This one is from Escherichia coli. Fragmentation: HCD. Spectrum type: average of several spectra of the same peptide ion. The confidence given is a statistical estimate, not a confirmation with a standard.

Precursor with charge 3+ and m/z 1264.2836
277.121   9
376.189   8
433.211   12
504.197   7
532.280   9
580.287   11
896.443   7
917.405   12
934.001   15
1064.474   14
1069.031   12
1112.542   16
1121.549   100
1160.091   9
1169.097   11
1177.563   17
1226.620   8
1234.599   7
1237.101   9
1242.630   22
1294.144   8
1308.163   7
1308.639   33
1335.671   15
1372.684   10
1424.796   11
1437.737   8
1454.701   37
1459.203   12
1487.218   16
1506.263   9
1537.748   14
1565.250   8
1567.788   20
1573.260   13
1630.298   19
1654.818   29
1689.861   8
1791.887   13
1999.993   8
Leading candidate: DSTAELYHFIGKDIVYFHSLFWPAMLEGSNFR (90%)
Formula: C179H252N42O48S
Matched intensity: 64%
Bond coverage: 14 of 31
Organism: Escherichia coli
Residues whose order the peaks leave open: D1-E5, L6-Y7, K12-V15, Y16-F17, P23-E27, G28-R32
Peak assignments: y5 = 580.29, y10 = 1121.55, y12 = 1454.70, y13 = 1567.79, y14 = 1654.82, y15 = 1791.89, y15++ = 896.44, y24++ = 1437.74, y25++ = 1506.26, b5 = 504.20, b8 = 917.41, b9 = 1064.47, b10 = 1177.56, b11 = 1234.60, b15 = 1689.86, b17 = 1999.99, b18++ = 1069.03, b19++ = 1112.54, b20++ = 1169.10, b21++ = 1242.63, b22++ = 1335.67, b20-H2O++ = 1160.09